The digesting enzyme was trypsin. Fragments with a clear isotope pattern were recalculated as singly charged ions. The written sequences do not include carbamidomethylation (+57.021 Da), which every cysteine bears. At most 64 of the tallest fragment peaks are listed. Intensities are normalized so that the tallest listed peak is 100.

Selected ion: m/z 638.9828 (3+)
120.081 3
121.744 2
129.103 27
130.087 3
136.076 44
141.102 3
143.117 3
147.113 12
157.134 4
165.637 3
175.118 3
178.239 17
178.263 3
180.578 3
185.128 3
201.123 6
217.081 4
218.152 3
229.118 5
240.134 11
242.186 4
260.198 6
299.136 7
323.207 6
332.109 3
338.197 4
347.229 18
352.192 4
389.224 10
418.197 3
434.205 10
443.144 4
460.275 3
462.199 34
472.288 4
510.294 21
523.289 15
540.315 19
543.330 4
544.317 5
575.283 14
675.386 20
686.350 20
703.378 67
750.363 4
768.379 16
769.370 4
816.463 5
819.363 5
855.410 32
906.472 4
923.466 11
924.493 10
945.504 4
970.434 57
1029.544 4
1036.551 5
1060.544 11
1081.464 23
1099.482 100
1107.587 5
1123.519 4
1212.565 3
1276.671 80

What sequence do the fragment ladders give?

Precursor at m/z 638.9828 and 3+, hence neutral mass 1913.927 Da.

From a start of water plus a proton (19.018), the y ions read from the C-terminal end:
y1 147.113: +128.095 = K
y2 260.198: +113.085 = L/I
y3 347.229: +87.031 = S
y4 510.294: +163.065 = Y
y6 768.379: +258.085 = maybe E + E
y7 855.410: +87.031 = S
y8 970.434: +115.024 = D
y9 1099.482: +129.048 = E
y10 1212.565: +113.083 = L/I
Mass difference, last y ion to MH+: 702.37 = an unresolved gap

With a proton (1.007) as the starting point, the b ladder from the N-terminus reads:
b2 242.186: +241.179 = a gap that could be K + L/I
b(n) 540.315: +298.129 = an unresolved gap
b(n) 703.378: +163.063 = Y
b(n) 816.463: +113.085 = L/I
b(n) 945.504: +129.041 = E

Sequence with mass gaps: [241.179][298.129]YLEDS[258.085]YSLK. Any L could be I.

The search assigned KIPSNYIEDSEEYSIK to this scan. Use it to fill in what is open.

The gap of 241.179 is KI, calculated 241.179.
The gap of 298.129 is PSN, calculated 298.128.
The gap of 258.085 is EE, calculated 258.085.
Whole peptide: calculated 1913.926 Da, measured 1913.927.

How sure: 0.99
Peak labels:
y1 147.113
y2 260.198
y3 347.229
y4 510.294
y6 768.379
y7 855.410
y8 970.434
y9 1099.482
y10 1212.565
b2 242.186
b5 540.315
b6 703.378
b6++ 352.192
b7 816.463
b8 945.504
y1-H2O 129.103
y1-NH3 130.087
y6-H2O 750.363
y9-H2O 1081.464
b5-NH3 523.289
b6-NH3 686.350
a6 675.386
internal-SI 201.123
internal-SE 217.081
internal-PSN 299.136
internal-EDS 332.109
internal-PSNY 462.199
internal-PSNYI 575.283
imm Y 136.076